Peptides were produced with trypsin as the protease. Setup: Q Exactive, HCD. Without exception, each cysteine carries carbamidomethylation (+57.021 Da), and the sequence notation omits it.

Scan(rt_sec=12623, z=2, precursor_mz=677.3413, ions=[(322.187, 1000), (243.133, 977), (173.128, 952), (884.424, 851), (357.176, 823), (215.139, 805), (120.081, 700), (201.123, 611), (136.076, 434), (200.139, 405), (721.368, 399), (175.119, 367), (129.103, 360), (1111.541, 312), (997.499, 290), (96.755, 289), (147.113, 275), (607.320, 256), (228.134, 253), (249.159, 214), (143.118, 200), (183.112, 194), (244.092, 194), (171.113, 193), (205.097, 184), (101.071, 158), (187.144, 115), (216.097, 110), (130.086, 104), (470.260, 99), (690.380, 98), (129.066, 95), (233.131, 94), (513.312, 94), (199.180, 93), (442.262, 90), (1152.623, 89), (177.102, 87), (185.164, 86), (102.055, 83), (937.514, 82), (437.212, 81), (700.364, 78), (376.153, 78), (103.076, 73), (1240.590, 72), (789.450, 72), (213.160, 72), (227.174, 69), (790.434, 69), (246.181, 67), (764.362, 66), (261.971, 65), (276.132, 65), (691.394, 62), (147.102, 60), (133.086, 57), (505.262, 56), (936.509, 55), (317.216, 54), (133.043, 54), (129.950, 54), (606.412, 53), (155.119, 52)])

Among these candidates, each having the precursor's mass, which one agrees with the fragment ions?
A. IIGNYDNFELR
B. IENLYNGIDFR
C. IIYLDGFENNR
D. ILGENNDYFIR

The peptide is IENLYNGIDFR (B). Matched fragment ions of the b and y series: 3 for A, 12 for B, 3 for C and 3 for D.

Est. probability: 99%
Explained peaks: 175.12: y(1)+, 322.19: y(2)+, 437.21: y(3)+, 607.32: y(5)+, 721.37: y(6)+, 884.42: y(7)+, 997.50: y(8)+, 1111.54: y(9)+, 1240.59: y(10)+, 243.13: b(2)+, 357.18: b(3)+, 470.26: b(4)+, 215.14: a(2)+, 442.26: a(4)+, 143.12: internal GI-CO, 171.11: internal GI, 200.14: internal NL-CO, 216.10: internal EN-CO, 228.13: internal NL, 244.09: internal EN, 102.06: Imm-E, 120.08: Imm-F, 136.08: Imm-Y